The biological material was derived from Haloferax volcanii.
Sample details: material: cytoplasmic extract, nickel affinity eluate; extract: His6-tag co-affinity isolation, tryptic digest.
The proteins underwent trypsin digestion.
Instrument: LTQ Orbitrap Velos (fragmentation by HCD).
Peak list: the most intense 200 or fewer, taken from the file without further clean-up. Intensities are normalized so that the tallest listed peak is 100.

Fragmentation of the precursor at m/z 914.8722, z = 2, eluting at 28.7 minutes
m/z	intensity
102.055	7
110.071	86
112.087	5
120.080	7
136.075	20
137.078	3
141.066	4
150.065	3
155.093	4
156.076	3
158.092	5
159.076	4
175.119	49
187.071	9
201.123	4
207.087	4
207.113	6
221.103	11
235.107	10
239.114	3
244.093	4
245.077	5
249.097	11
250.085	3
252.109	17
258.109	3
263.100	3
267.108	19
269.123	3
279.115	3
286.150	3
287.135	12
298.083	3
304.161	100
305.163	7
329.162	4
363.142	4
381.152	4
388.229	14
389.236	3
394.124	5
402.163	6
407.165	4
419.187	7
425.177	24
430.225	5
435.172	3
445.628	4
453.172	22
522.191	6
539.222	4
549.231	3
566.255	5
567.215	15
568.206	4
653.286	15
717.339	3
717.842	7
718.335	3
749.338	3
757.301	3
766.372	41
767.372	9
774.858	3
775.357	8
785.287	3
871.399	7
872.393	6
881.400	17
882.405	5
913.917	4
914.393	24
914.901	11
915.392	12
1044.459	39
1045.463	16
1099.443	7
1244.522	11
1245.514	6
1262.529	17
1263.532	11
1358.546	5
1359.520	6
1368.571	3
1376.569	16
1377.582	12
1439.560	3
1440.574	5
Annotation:
mz,ion
102.055,E immonium
110.071,H immonium
112.087,R-NH3 immonium
120.080,F immonium
136.075,Y immonium
137.078,Y immonium M+1
158.092,y1-NH3
159.076,a2
175.119,y1
187.071,b2
201.123,int LS
207.113,int SF-CO
235.107,int SF
239.114,int EH-CO
245.077,int DE
249.097,int EH-H2O
252.109,int HN
263.100,int FD
267.108,int EH
286.150,y2-H2O
287.135,y2-NH3
304.161,y2
305.163,y2 M+1
363.142,int EHN-H2O
381.152,int EHN
402.163,y3-NH3
419.187,y3
425.177,a4
453.172,b4
539.222,a5
549.231,y4-NH3
566.255,y4
567.215,b5
653.286,y5
749.338,y6-NH3
766.372,y6
767.372,y6 M+1
785.287,b6
881.400,y7
882.405,y7 M+1
1044.459,y8
1045.463,y8 M+1
1244.522,y9-H2O
1262.529,y9
1263.532,y9 M+1
1376.569,y10
1377.582,y10 M+1
Candidates, best first:
1. GEEHNW[Dioxidation]YDLSFDER (fairly confident, 90%)
PTMs: dioxidation on W6
Error: -2.1 ppm
Intensity explained: 76%
Cleavages seen: 11 of 13
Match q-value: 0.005
Precursor neutral mass: 1827.730 Da